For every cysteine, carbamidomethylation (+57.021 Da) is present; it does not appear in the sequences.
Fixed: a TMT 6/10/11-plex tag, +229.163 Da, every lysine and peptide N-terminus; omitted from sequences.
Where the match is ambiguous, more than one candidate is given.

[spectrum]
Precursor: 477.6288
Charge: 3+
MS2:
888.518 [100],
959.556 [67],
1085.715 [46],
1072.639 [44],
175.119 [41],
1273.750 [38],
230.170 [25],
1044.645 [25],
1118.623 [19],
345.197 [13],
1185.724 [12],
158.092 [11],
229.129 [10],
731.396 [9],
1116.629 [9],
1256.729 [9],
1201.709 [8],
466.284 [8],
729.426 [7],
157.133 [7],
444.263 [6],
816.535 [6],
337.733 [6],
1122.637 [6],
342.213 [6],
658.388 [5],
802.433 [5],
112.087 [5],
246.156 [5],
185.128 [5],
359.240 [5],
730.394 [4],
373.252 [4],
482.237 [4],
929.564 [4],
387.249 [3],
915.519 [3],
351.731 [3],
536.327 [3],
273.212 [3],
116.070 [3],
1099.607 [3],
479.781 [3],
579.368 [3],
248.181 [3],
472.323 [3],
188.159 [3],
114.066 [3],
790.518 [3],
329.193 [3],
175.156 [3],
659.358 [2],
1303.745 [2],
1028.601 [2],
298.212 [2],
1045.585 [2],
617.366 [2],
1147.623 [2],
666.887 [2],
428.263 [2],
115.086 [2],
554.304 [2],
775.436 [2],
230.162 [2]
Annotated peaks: 175.12: y1; 246.16: y2; 359.24: y3; 472.32: y4; 658.39: y6; 729.43: y7; 345.20: b1; 351.73: b2^2+; 387.25: b3^2+; 888.52: b4; 959.56: b5; 1072.64: b6; 1185.72: b7; 158.09: y1-NH3; 229.13: y2-NH3; 342.21: y3-NH3; 1044.65: a6; 157.13: int. AI-CO; 185.13: int. AI; 298.21: int. AIL; 112.09: Imm-R-NH3; 230.17: intact tag
What it could be:
1) DKADAILAR [secure, 99%]
Formula: C57[13C]8H113N15[15N]2O18
Calculated monoisotopic mass: 1429.8659 Da
Organism: Mus musculus

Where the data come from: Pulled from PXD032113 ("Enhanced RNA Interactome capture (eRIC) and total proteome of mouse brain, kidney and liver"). Taxonomy: Mus musculus. Recorded for this sample: strain: C57BL/6J; genotype: wild type. For digestion, trypsin was used. Data acquired on Orbitrap Fusion Lumos.